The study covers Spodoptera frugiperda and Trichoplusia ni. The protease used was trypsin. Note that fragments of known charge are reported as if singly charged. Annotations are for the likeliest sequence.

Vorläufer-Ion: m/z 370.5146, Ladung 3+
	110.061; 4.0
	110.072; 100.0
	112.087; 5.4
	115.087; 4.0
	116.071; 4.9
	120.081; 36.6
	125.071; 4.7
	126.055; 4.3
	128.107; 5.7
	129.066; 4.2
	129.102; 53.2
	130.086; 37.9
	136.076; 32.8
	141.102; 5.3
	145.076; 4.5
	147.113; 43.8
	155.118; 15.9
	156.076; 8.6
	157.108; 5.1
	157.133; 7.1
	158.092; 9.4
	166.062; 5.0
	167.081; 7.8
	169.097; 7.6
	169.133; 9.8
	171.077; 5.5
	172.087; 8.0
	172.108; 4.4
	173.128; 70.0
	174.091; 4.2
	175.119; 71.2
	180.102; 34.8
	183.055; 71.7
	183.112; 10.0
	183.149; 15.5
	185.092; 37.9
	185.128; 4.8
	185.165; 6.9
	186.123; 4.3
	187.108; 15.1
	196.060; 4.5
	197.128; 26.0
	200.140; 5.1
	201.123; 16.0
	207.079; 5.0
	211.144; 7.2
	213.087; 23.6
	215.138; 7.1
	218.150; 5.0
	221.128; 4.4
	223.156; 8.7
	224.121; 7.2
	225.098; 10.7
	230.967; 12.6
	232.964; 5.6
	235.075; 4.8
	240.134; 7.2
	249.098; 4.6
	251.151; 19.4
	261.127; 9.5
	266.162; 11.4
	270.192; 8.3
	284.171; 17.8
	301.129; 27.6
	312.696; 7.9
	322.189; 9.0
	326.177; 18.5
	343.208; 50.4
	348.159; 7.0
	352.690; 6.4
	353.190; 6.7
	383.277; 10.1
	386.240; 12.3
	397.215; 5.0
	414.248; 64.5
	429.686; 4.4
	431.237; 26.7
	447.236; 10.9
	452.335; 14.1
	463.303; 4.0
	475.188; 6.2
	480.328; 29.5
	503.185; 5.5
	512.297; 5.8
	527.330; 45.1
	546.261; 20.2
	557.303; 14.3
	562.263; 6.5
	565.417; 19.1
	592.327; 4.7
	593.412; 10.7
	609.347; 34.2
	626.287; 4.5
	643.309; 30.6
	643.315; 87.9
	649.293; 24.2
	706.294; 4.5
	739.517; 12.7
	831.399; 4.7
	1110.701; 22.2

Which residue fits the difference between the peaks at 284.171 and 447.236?
They sit 163.065 apart, and that matches tyrosine (Y) (residue mass 163.063).

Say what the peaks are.
110.07 -> imm H, 129.10 -> y1-H2O+, 147.11 -> y1+, 130.09 -> y1-NH3+, 136.08 -> imm Y, 197.13 -> b2-CH4SO+, 649.29 -> y5+, 284.17 -> y2+, 266.16 -> y2-H2O+, 447.24 -> y3+, 261.13 -> b2+, 224.12 -> y3++, 348.16 -> b3+, 562.26 -> y4+, 831.40 -> y7-H2O+

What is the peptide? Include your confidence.
LM(ox)SLSDYHK - 99%